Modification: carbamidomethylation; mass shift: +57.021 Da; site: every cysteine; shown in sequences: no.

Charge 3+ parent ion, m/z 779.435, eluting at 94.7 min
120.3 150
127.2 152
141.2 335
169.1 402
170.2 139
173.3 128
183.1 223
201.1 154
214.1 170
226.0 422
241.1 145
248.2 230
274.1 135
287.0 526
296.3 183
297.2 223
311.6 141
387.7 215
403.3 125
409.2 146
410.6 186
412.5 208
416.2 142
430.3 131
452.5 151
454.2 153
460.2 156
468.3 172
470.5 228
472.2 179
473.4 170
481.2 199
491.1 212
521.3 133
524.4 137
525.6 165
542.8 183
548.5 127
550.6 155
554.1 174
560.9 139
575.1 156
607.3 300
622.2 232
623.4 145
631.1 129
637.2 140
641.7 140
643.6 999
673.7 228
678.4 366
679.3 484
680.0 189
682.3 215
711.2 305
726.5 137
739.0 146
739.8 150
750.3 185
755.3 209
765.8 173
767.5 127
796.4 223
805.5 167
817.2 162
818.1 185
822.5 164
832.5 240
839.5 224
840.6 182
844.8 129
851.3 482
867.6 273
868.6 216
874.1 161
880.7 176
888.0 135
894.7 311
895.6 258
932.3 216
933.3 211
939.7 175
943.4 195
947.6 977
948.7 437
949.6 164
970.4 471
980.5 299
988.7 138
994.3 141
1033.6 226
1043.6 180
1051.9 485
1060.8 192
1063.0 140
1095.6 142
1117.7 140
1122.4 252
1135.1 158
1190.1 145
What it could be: {"ALTGEGPAGIIAPAGIN[Deamidated]GPAFLVTK": 0.98}
PTMs: deamidation on N17
Molecular formula: C107H174N26O32
Theoretical neutral mass: 2335.2787 Da
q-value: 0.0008
Stretches of unproven order: A1-E5, G6-I11, G18-P19, L22-V23
Ions assigned: 120.3: imm F; 248.2: y2; 454.2: b5-H2O; 460.2: y4; 472.2: b5; 575.1: b13(2+); 607.3: y5; 643.6: y13(2+); 678.4: y6; 679.3: y14(2+) or b8-H2O; 832.5: y8; 947.6: y9; 948.7: y9+i; 980.5: b11; 1060.8: y10; 1095.6: b24(2+); 1117.7: y11

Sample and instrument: Sample from Methylorubrum extorquens PA1. Protease: trypsin. Fragmentation: HCD; instrument: Orbitrap Fusion. Fragment masses are of low resolution, good to about 0.5 m/z.